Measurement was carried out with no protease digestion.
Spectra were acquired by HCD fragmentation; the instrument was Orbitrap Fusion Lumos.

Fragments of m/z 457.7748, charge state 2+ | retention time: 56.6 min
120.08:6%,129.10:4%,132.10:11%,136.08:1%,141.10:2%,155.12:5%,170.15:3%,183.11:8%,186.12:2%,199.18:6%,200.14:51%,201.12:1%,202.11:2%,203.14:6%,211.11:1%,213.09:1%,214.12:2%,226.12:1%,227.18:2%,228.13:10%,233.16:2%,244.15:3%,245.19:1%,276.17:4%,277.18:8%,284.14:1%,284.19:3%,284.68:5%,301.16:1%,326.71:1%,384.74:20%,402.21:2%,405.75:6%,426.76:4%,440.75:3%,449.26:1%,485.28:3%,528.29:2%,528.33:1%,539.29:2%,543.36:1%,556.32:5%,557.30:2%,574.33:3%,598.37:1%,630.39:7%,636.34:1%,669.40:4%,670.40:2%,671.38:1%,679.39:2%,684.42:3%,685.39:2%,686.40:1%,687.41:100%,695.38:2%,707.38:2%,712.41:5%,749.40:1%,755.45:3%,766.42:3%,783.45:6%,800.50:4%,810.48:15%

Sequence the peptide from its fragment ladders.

Converting the precursor at m/z 457.7748 (2+) to neutral mass gives 913.535 Da.

y series, reading in from the C-terminus, initial value water plus a proton (19.018):
y1 132.10: +113.08 = L/I
y2 203.14: +71.04 = A
y? 543.36: +340.22 = a gap, left open
y? 630.39: +87.03 = S
y? 687.41: +57.02 = G
y? 800.50: +113.09 = L/I
From the last y ion to the intact peptide (MH+): 114.04 = N

From a start of one proton (1.007), the b ions read from the N-terminal end:
b2 228.13: +227.12 = a mass that would fit A + R, or L/I + N, or Q + V
b? 528.29: +300.16 = a gap, left open
b? 712.41: +184.12 = a mass that would fit A + L/I
b? 783.45: +71.04 = A
Step from the last b ion to MH+ less water: 113.08 = L/I

Joining the ladders at b 528.29 and y 543.36: 156.10 = R

These singly charged ions give only part of the sequence: NLGSR[184.12 Da]AL. Read L as L or I.

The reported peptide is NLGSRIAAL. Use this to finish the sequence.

Gap 184.12 -> IA (184.121)
Its calculated mass is 913.535 Da, and the precursor gives 913.535.

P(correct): 0.99
Explained peaks: 132.10 (y1) | 200.14 (a2) | 203.14 (y2) | 211.11 (b2-NH3) | 228.13 (b2) | 301.16 (int GSR) | 449.26 (parent-NH3(2+)) | 528.29 (b5) | 543.36 (y5) | 630.39 (y6) | 669.40 (y7-H2O) | 684.42 (a7) | 687.41 (y7) | 695.38 (b7-NH3) | 712.41 (b7) | 755.45 (a8) | 766.42 (b8-NH3) | 783.45 (b8) | 800.50 (y8)